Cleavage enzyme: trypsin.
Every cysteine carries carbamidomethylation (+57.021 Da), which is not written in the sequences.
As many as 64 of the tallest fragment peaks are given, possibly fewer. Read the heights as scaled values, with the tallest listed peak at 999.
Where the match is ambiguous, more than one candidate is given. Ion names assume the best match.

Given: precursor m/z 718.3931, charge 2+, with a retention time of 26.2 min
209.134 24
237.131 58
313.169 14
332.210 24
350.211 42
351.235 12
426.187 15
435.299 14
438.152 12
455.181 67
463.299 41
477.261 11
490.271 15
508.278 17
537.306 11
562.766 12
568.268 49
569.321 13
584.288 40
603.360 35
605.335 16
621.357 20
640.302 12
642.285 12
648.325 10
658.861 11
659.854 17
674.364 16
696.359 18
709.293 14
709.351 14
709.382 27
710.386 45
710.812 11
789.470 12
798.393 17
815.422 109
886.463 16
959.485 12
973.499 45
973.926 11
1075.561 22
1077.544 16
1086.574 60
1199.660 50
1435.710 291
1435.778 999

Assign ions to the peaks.
- y8, 815.42
- y9 +A, 886.46
- y10 +S, 973.50
- y11 +I, 1086.57
- y12 +I, 1199.66
- b2 +HV, 237.13
- b4 +II, 463.30
- b8, 789.47
- b11 +GND, 1075.56
- b13 2+ +LK, 658.86
- y8-NH3, 798.39
- b3-H2O, 332.21
- b6-H2O, 603.36
- parent-H2O 2+, 709.38
- parent, 1435.78
- PAGNDL internal, 568.27

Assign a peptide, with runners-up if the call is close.
  HVIISAPAGNDLKT (confident, 99%)